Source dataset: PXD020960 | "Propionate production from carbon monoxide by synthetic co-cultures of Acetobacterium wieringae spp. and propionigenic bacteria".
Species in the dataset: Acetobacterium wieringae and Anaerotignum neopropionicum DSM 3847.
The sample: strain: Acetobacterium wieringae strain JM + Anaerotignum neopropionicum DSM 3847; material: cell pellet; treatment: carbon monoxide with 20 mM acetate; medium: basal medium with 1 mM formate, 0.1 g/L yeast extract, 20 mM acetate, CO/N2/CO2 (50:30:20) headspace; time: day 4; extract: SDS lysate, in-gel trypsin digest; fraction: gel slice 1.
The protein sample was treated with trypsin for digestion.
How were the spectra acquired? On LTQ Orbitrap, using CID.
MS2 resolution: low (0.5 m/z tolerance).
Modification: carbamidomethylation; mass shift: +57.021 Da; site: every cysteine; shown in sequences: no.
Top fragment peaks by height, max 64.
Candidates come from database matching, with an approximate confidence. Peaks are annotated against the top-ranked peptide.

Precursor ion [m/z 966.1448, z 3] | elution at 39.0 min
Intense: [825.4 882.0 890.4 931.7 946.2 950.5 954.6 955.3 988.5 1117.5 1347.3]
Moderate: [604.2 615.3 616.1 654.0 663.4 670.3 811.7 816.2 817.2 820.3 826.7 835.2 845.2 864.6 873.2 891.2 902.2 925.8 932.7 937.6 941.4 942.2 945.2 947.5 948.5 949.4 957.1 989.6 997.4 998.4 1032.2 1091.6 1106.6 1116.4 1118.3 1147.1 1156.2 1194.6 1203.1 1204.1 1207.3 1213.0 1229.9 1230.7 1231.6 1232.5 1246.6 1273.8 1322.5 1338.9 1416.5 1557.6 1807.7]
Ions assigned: 946.2 (b17-18^2+) | 988.5 (y10) | 1117.5 (y11) | 931.7 (y9) | 890.4 (b16^2+) | 950.5 (y18^2+) | 955.3 (b17^2+) | 1347.3 (b25^2+) | 1230.7 (y12) | 1322.5 (b12) | 989.6 (y10 M+1) | 1231.6 (y12 M+1) | 604.2 (y6 or b11^2+) | 932.7 (y9 M+1) | 1194.6 (b22-18^2+) | 1147.1 (b21^2+) | 997.4 (b9) | 998.4 (b9 M+1) | 616.1 (y12^2+) | 947.5 (y26^3+) | 1273.8 (b24-18^2+) | 663.4 (b6) | 902.2 (y17^2+) | 1032.2 (y19^2+ or b19^2+)
Best hit: GHIQNIGNYPLDGTWIQ(+0.98)GPTELGTEGK (95%)
Modified residues: deamidation on Q17
Formula: C128H194N34O43
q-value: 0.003
From protein: Clostridial hydrophobic W (FXB42_07820, A0A5D0WNU2)
Organism: Acetobacterium wieringae
Measured neutral mass: 2895.413 Da